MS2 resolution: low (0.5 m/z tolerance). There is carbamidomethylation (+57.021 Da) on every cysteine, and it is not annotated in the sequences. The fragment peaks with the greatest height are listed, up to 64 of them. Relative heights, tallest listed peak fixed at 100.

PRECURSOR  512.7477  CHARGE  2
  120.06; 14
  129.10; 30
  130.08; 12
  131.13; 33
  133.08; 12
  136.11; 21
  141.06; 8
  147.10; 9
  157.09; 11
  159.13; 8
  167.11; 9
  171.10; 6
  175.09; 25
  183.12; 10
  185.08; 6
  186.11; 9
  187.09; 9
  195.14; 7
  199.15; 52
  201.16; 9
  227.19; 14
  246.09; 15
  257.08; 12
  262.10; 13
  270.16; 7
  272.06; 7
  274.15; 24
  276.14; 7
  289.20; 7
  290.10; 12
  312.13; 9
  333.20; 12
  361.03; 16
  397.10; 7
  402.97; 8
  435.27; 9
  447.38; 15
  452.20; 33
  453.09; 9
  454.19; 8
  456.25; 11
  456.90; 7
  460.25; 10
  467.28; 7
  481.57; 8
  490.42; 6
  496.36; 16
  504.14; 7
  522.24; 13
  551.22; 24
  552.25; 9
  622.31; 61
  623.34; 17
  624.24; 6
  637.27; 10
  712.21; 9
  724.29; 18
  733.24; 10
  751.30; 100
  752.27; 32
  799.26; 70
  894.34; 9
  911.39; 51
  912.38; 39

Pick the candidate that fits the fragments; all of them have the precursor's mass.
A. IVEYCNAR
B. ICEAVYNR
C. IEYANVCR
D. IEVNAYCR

Which one? B, ICEAVYNR. The b and y ions that match come to 4 for A, 12 for B, 4 for C and 3 for D.

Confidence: 99%
Fragment assignments: 136.11 is imm(Y), 157.09 is y1-H2O, 175.09 is y1, 246.09 is a2, 272.06 is y2-NH3, 274.15 is b2, 276.14 is y4(2+), 289.20 is y2, 452.20 is y3, 453.09 is y3 isotope, 456.25 is y7(2+) or b4-H2O, 551.22 is y4, 552.25 is y4 isotope, 622.31 is y5, 623.34 is y5 isotope, 751.30 is y6, 752.27 is y6 isotope, 894.34 is y7-NH3, 911.39 is y7